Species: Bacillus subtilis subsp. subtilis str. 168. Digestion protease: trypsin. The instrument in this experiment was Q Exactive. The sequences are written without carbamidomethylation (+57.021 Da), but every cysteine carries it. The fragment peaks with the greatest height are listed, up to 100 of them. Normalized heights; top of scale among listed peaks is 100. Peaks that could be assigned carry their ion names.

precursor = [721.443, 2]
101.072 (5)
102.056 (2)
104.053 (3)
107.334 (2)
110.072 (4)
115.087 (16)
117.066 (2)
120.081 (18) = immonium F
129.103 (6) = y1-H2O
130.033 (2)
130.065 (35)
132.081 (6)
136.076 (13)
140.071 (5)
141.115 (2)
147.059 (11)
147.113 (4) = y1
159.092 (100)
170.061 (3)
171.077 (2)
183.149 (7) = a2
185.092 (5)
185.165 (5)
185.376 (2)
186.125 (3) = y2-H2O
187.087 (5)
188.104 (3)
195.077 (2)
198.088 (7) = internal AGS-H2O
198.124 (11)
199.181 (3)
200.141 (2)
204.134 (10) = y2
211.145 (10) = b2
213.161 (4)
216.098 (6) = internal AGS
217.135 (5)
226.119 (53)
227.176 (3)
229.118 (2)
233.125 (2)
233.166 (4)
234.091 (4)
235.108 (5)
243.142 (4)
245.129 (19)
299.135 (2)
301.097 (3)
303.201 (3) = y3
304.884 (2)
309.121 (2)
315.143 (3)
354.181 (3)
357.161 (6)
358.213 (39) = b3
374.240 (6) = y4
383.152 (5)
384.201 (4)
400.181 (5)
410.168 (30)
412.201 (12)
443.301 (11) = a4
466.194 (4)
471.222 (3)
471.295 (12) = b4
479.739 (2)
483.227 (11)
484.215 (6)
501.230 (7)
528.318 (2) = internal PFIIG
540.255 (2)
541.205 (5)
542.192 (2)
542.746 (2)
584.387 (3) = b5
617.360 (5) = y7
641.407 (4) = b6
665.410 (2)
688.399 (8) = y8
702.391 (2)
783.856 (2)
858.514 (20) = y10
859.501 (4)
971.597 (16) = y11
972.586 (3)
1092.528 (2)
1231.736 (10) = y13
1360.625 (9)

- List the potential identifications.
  {"IPFIIGIAGSVAVGK": 0.99}

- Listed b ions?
  b2, b3, b4, b5 and b6.

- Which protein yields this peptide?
  Pantothenate kinase (coaA, P54556), residues 88 to 102.

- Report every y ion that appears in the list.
  y1, y2, y3, y4, y7, y8, y10, y11 and y13.

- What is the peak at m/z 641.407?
  The signal at m/z 641.407 is annotated b6: the first 6 residues (IPFIIG), charge 1+.